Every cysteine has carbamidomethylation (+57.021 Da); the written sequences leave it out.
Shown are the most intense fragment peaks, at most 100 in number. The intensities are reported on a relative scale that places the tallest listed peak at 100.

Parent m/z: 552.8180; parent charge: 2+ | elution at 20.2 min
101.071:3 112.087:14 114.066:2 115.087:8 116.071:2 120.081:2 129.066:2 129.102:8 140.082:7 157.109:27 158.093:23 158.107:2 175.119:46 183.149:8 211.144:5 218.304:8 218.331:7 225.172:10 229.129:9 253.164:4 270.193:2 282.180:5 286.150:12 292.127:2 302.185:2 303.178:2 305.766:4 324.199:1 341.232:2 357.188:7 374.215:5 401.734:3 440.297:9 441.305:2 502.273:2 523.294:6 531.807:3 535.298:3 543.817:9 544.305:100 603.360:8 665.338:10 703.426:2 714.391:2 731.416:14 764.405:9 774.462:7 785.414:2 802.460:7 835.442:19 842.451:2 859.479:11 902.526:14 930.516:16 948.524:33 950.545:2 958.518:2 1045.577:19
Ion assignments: 175.12 y_1, 303.18 y_3, 374.22 y_4, 502.27 y_5, 665.34 y_6, 764.41 y_7, 835.44 y_8, 948.52 y_9, 270.19 b_2, 341.23 b_3, 440.30 b_4, 603.36 b_5, 302.19 b_5++, 731.42 b_6, 802.46 b_7, 401.73 b_7++, 859.48 b_8, 930.52 b_9, 157.11 y_1-H2O, 158.09 y_1-NH3, 229.13 y_2-NH3, 286.15 y_3-NH3, 357.19 y_4-NH3, 253.16 b_2-NH3, 324.20 b_3-NH3, 714.39 b_6-NH3, 842.45 b_8-NH3, 703.43 a_6, 774.46 a_7, 902.53 a_9, 543.82 p-H2O++, 544.31 p-NH3++, 129.07 int(AG), 292.13 int(YQ), 101.07 imm(Q), 112.09 imm(R-NH3)
ID: RLAVYQAGAR
Est. probability: 99%
Lower-ranked matches: -
Mods: none | Chemical formula: C48H81N17O13 | Error: +1.3 ppm | Matched intensity: 79% | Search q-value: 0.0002 | Protein match: Apolipoprotein E (APOE, P02649) | Organism: Homo sapiens | Measured neutral mass: 1103.621 Da

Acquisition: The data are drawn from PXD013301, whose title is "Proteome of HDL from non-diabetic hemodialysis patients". organism=Homo sapiens. Sample conditions: material: HDL from plasma; clinical group: healthy control (potential kidney donor). Enzymatic digestion was performed using trypsin. Measured on Q Exactive.